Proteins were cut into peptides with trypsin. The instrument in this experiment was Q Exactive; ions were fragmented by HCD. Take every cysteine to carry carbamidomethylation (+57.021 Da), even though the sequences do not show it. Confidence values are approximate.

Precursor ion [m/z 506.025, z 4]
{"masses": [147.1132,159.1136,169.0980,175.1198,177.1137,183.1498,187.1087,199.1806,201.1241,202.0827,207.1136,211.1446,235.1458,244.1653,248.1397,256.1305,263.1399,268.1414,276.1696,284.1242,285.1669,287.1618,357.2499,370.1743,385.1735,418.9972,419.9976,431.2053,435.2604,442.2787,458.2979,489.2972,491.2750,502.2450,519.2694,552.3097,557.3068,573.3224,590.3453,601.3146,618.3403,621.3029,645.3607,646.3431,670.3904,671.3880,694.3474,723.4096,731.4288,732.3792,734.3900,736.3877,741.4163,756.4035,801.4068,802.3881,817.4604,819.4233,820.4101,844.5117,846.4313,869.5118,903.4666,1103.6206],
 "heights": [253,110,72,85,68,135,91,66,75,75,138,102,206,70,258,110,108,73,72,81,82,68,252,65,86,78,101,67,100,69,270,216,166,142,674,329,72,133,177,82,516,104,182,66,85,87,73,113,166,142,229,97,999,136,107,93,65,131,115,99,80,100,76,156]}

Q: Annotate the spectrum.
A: 147.1132: y1; 159.1136: internal SV-CO; 169.0980: internal PA; 183.1498: internal PL-CO; 187.1087: internal SV; 202.0827: internal NS; 211.1446: internal PL; 268.1414: b2-NH3; 276.1696: internal FK; 284.1242: internal PAD; 285.1669: b2; 287.1618: y5²⁺; 357.2499: y3; 385.1735: internal PADT; 431.2053: b3-NH3; 435.2604: y8²⁺; 458.2979: y4; 491.2750: a4; 502.2450: b4-NH3; 519.2694: b4; 552.3097: y10²⁺; 573.3224: y5; 590.3453: a5; 601.3146: b5-NH3; 618.3403: b5; 645.3607: y12²⁺; 723.4096: y7-H2O; 732.3792: b6; 741.4163: y7; 801.4068: b7-H2O; 802.3881: b7-NH3; 819.4233: b7; 869.5118: y8; 1103.6206: y10

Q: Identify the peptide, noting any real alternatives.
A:
* QRYAVNSVSFKPADTPLK | 99%

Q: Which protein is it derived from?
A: (thale cress) hypothetical protein (AXX17_At1g70610, A0A178WJJ9, Arabidopsis thaliana), residues 363 to 380 (not unique: other genes encoding it, 2).

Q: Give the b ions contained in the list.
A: b2, b4, b5, b6 and b7.